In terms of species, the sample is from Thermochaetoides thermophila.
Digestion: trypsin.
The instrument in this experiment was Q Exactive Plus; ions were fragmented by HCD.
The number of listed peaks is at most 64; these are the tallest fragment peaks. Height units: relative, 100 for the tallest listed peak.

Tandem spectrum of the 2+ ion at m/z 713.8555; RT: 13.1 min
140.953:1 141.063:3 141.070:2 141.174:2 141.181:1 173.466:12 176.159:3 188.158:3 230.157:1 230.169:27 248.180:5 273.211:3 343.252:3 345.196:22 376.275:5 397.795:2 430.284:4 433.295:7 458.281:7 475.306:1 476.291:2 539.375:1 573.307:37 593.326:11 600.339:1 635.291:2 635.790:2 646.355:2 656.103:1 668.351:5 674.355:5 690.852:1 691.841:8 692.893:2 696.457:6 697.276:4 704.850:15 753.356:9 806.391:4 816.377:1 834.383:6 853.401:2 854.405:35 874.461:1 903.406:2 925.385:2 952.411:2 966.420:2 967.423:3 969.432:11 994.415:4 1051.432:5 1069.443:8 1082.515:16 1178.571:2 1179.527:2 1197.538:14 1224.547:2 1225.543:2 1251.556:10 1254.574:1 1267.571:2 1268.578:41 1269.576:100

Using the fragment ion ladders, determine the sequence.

The precursor appears at m/z 713.8555 with charge 2+; its neutral mass is 1425.696 Da.

y series, C-terminal end first, starting from the mass of water plus a proton (19.018):
y1 376.275: +357.257 = K(+229.16)
y2 433.295: +57.020 = G
y3 593.326: +160.031 = C(+57.02)
y4 753.356: +160.030 = C(+57.02)
y5 854.405: +101.049 = T
y6 969.432: +115.027 = tentatively D
y7 1082.515: +113.083 = L/I
From the final y ion to the whole peptide (MH+): 344.19 = D with the terminal +229.16

Here is the b series, read from the N-terminus and starting from a proton (1.007):
b1 345.196: +344.189 = D with the terminal +229.16
b2 458.281: +113.085 = L/I
b3 573.307: +115.026 = tentatively D
b4 674.355: +101.048 = T
b5 834.383: +160.028 = C(+57.02)
b6 994.415: +160.032 = C(+57.02)
b7 1051.432: +57.017 = G
Subtracting water and the last b ion from MH+: 357.26 = K(+229.16)

Reading, N- to C-terminus: (tmt)-DL<115.026>TC(cam)C(cam)GK(tmt) (unresolved stretches are given as masses). Each L may be isoleucine.

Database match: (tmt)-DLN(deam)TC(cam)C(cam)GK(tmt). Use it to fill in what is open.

N(deam) weighs 115.027, for the gap of 115.026.
Whole peptide: calculated 1425.700 Da, measured 1425.696.

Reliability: confident
Labelled peaks:
230.169 → whole tag
345.196 → b1+
376.275 → y1+
430.284 → a2+
433.295 → y2+
458.281 → b2+
573.307 → b3+
593.326 → y3+
646.355 → a4+
674.355 → b4+
704.850 → precursor-H2O++
753.356 → y4+
806.391 → a5+
816.377 → b5-H2O+
834.383 → b5+
854.405 → y5+
952.411 → y6-NH3+
966.420 → a6+
969.432 → y6+
994.415 → b6+
1051.432 → b7+
1082.515 → y7+